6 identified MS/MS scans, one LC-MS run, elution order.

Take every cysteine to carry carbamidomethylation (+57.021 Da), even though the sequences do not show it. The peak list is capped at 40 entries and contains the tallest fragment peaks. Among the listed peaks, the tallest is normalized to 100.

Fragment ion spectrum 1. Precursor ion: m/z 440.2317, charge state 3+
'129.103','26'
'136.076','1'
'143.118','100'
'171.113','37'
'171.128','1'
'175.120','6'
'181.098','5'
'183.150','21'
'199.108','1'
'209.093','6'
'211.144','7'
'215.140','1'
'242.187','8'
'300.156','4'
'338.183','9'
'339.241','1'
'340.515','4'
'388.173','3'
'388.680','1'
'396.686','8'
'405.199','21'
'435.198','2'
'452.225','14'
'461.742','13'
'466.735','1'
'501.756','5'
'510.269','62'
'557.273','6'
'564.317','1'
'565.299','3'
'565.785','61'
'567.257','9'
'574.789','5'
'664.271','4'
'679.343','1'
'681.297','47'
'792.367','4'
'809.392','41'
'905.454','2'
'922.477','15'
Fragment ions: y1 175.120, y2 338.183, y3 452.225, y4 567.257, y5 681.297, y6 809.392, y6++ 405.199, y7 922.477, y7++ 461.742, y8++ 510.269, y8+++ 340.515, y9++ 574.789, b2 171.113, b3 300.156, y3-NH3 435.198, y5-NH3 664.271, y6-NH3 792.367, y6-NH3++ 396.686, y7-NH3 905.454, y8-NH3++ 501.756, y9-H2O++ 565.785, a2 143.118, PL-CO internal 183.150, PL internal 211.144, LK internal 242.187, PLK internal 339.241, immonium Y 136.076
Leading candidate: GLEPLKNN[Deamidated]NYR
Certainty: near certain
Competing matches: n/a
Explained intensity: 90%

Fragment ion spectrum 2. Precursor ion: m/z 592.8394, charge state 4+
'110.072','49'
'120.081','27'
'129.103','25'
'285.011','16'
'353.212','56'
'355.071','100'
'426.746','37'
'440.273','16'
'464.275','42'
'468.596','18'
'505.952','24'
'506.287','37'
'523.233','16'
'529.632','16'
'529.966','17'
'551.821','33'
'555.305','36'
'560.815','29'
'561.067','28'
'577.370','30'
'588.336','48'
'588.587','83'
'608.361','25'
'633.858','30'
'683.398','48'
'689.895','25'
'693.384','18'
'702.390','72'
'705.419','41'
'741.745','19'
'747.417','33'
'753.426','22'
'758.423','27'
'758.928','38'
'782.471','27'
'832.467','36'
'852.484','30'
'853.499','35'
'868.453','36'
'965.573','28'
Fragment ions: y3 440.273, y4 555.305, y5 683.398, y6 782.471, y7 853.499, y10++ 633.858, y11++ 702.390, y11+++ 468.596, y12++ 758.928, y12+++ 506.287, y13++ 832.467, b4 464.275, b6 705.419, b6++ 353.212, b7 852.484, b7++ 426.746, b8 965.573, b9++ 551.821, b10++ 608.361, b11++ 689.895, b12++ 758.423, b12+++ 505.952, b13+++ 529.632, y1-H2O 129.103, y11-H2O++ 693.384, precursor-H2O++++ 588.336, precursor-NH3++++ 588.587, immonium H 110.072, immonium F 120.081, b13+++ 13C 529.966
Leading candidate: RHGILQFLHIYHAVKDRHK
Certainty: near certain
Competing matches: n/a
Explained intensity: 76%

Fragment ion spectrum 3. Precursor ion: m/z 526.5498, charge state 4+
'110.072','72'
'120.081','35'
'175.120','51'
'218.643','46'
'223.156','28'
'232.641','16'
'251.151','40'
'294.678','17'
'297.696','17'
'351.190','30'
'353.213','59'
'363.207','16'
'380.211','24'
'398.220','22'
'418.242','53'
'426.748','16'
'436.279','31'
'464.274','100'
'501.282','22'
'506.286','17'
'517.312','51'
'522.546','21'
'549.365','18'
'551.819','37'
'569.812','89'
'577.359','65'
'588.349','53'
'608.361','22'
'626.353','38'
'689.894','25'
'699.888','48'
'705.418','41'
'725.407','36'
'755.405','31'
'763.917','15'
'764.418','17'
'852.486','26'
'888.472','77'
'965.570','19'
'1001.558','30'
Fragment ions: y1 175.120, y3 418.242, y4 517.312, y5 588.349, y5++ 294.678, y6 725.407, y6++ 363.207, y7 888.472, y8 1001.558, y8++ 501.282, y9++ 569.812, y9+++ 380.211, y10++ 626.353, y11++ 699.888, y12++ 763.917, b3 351.190, b4 464.274, b4++ 232.641, b5 577.359, b6 705.418, b6++ 353.213, b7 852.486, b7++ 426.748, b8 965.570, b9++ 551.819, b10++ 608.361, b11++ 689.894, y12-NH3++ 755.405, a4 436.279, a5 549.365, LH-CO internal 223.156, LH internal 251.151, FLH internal 398.220, immonium H 110.072, immonium F 120.081, y12++ 13C 764.418
Leading candidate: RHGILQFLHIYHAVKDR
Certainty: near certain
Competing matches: n/a
Explained intensity: 93%

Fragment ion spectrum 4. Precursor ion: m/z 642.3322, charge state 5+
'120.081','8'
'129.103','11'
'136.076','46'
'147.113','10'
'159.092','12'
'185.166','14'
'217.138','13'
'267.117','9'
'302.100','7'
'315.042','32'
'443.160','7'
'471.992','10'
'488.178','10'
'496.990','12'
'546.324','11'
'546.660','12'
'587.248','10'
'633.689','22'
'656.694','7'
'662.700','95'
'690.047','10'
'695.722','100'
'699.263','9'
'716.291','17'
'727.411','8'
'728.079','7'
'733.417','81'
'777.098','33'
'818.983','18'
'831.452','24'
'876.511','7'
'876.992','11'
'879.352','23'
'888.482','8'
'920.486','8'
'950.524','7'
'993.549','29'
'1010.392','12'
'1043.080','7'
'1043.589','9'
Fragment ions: y1 147.113, y14++ 818.983, y14+++ 546.324, y16+++ 633.689, y17++ 993.549, y17+++ 662.700, y18++ 1043.080, y18+++ 695.722, y19+++ 733.417, y20+++ 777.098, y21+++ 831.452, b4 488.178, b5 587.248, b6 716.291, b7 879.352, b8 1010.392, y1-H2O 129.103, GDE internal 302.100, immonium F 120.081, immonium Y 136.076, immonium W 159.092, y14+++ 13C 546.660, y18++ 13C 1043.589
Leading candidate: WGDEVEYMLVSFDHENKKVRLVLSGEK
Certainty: very likely
Competing matches: n/a
Explained intensity: 77%

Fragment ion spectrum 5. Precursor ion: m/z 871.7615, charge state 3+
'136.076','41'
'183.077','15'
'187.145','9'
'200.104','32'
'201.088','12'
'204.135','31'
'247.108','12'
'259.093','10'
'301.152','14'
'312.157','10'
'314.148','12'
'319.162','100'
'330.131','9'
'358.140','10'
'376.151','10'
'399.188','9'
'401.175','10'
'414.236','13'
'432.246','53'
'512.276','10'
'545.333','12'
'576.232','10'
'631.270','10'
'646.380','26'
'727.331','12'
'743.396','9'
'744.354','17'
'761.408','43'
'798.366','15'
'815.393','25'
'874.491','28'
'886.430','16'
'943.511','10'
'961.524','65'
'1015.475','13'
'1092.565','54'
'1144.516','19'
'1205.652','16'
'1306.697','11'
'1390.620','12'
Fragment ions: y2 204.135, y3 319.162, y4 432.246, y5 545.333, y6 646.380, y7 761.408, y8 874.491, y9 961.524, y10 1092.565, y11 1205.652, y12 1306.697, b2 200.104, b3 314.148, b4 401.175, b6 631.270, b7 744.354, b8 815.393, b9 886.430, b10 1015.475, b11 1144.516, y3-H2O 301.152, y4-H2O 414.236, y7-H2O 743.396, y9-H2O 943.511, b2-NH3 183.077, b7-NH3 727.331, b8-NH3 798.366, b13-H2O 1390.620, AE internal 201.088, EE internal 259.093, AEE internal 330.131, immonium Y 136.076
Leading candidate: AQNSTELAAEEYTLMSIDTIIN[Deamidated]GK
Certainty: near certain
Competing matches: n/a
Explained intensity: 91%

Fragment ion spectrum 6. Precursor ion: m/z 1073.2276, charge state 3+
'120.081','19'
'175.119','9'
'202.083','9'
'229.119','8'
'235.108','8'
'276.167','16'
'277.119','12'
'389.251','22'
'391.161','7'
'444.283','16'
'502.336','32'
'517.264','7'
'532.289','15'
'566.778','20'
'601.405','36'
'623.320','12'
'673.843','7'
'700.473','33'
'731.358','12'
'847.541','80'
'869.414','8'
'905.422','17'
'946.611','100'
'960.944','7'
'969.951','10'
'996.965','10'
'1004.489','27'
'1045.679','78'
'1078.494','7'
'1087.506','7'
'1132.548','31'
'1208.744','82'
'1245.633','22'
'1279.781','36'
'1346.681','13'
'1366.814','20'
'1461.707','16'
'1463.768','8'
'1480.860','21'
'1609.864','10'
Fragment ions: y1 175.119, y2 276.167, y3 389.251, y4 502.336, y5 601.405, y6 700.473, y7 847.541, y8 946.611, y9 1045.679, y10 1208.744, y11 1279.781, y12 1366.814, y13 1480.860, b2 229.119, b4 532.289, b7 905.422, b8 1004.489, b9 1132.548, b9++ 566.778, b10 1245.633, b10++ 623.320, b11 1346.681, b11++ 673.843, b12 1461.707, b12++ 731.358, b14++ 869.414, b16++ 969.951, b16-H2O++ 960.944, b17-NH3++ 996.965, b18-NH3++ 1078.494, NS internal 202.083, AY internal 235.108, EF internal 277.119, FEN internal 391.161, immonium F 120.081
Leading candidate: VEFRPM[Oxidation]EVQLTDFENSAYVVFVVLLTR
Certainty: near certain
Competing matches: n/a
Explained intensity: 95%

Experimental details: This one is from Homo sapiens. Digestion: trypsin. Fragmentation: HCD.